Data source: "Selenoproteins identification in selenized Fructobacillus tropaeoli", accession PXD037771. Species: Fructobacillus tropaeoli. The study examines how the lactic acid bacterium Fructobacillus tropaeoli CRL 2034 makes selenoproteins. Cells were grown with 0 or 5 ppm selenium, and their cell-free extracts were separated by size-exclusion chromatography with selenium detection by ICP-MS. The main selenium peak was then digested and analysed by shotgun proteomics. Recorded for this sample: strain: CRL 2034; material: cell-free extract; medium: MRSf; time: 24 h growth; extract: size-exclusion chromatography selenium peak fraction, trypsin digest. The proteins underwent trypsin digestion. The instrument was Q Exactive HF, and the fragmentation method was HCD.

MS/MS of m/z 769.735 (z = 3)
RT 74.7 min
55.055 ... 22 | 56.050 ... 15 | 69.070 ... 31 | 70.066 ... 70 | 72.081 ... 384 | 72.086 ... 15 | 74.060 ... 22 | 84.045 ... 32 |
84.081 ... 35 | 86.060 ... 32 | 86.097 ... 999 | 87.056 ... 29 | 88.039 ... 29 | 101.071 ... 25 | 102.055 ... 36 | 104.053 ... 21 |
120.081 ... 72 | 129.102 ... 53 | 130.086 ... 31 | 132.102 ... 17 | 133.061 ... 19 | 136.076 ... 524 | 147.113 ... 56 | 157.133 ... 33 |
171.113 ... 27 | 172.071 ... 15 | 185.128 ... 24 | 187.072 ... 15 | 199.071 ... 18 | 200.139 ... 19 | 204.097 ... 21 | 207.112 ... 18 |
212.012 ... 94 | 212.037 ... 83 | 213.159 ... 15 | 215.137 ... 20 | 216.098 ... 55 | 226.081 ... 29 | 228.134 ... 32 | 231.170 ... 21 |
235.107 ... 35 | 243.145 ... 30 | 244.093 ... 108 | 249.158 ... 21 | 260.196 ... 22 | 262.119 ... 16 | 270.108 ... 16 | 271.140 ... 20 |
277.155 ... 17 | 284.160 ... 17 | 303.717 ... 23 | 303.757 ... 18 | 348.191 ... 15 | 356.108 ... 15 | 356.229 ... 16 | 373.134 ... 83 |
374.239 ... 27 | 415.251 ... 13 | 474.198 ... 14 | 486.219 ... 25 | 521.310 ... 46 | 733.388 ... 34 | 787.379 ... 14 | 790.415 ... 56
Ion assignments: y1+ +K at 147.113, y1++ at 74.060, y2+ +I at 260.196, y3+ +N at 374.239, y4+ +F at 521.310, y6+ +PD at 733.388, y7+ +G at 790.415, b2+ +NE at 244.093, b3+ +E at 373.134, b4+ +L at 486.219, b7+ +STL at 787.379, y1-H2O+ at 129.102, y1-NH3+ at 130.086, y3-H2O+ at 356.229, b2-H2O+ at 226.081, b3-NH3+ at 356.108, a1+ at 87.056, a2+ at 216.098, internal AI-CO at 157.133, internal IG at 171.113, internal GGG at 172.071, internal AI at 185.128, internal NI-CO at 200.139, internal YA-CO at 207.112, internal TL at 215.137, internal NI at 228.134, internal YA at 235.107, internal IY-CO at 249.158, internal FN at 262.119, internal GPD at 270.108, internal GGGV at 271.140, internal IY at 277.155, internal IYA at 348.191, internal PDFN at 474.198, Imm-P at 70.066, Imm-V at 72.081, Imm-E-H2O at 84.045, Imm-K-NH3 at 84.081, Imm-L/I at 86.097, Imm-D at 88.039, Imm-E at 102.055, Imm-F at 120.081, Imm-Y at 136.076
Assignment: NEELSTLIYAIGGGVGPDFNIK
Estimated probability: 90%
Lower-ranked matches: none
Monoisotopic mass: 2306.1794 Da
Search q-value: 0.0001
Protein match: DNA topoisomerase 4 subunit B (parE, A0ABN9YJ28)
Taxon: Fructobacillus tropaeoli
Neutral mass: 2306.183 Da
Residues whose order the peaks leave open: N1-E2, S5-L7, I8-V15, P17-D18